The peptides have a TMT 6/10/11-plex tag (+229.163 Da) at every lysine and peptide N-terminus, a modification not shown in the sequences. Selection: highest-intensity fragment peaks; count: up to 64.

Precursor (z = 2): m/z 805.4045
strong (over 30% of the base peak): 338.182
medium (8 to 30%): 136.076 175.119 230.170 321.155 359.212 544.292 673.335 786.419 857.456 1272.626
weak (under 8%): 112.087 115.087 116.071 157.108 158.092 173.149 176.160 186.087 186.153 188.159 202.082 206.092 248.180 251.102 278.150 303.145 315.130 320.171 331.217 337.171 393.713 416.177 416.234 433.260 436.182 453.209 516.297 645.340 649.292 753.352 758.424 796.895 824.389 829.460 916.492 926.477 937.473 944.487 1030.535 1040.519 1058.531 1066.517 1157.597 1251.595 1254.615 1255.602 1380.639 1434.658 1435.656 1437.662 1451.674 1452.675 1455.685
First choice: EGQELASNVDYR - very strong
Modifications: only the fixed ones
Chemical formula: C65[13C]4H109N18[15N]O25
Bond coverage: 11 of 11
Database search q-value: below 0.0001
Source protein: Nebulin (NEB, F6U1P4)
Taxon: Equus caballus
Order not shown by the fragments: none
Fragment annotation:
112.087	imm R-17
136.076	imm Y
157.108	y1-18
158.092	y1-17
175.119	y1
186.087	GQ internal
202.082	SN internal
230.170	whole tag
315.130	GQE internal
320.171	y2-18
321.155	y2-17
331.217	a1
338.182	y2
359.212	b1
416.177	SNVD internal
416.234	b2
436.182	y3-17
453.209	y3
516.297	a3
544.292	b3
645.340	a4
649.292	y5-17
673.335	b4
753.352	y6
758.424	a5
786.419	b5
796.895	precursor-17^2
824.389	y7
829.460	a6
857.456	b6
916.492	a7
926.477	b7-18
937.473	y8
944.487	b7
1030.535	a8
1040.519	b8-18
1058.531	b8
1066.517	y9
1157.597	b9
1251.595	y11
1254.615	b10-18
1255.602	b10-17
1272.626	b10

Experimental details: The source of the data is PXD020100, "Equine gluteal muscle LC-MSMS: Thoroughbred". Species sampled: Equus caballus. Experimental condition: strain: Thoroughbred; material: gluteus medius muscle; mixed groups: 5 RER-susceptible and 5 control horses in one TMT11 multiplex. Enzyme: trypsin. These spectra were measured on Q Exactive HF.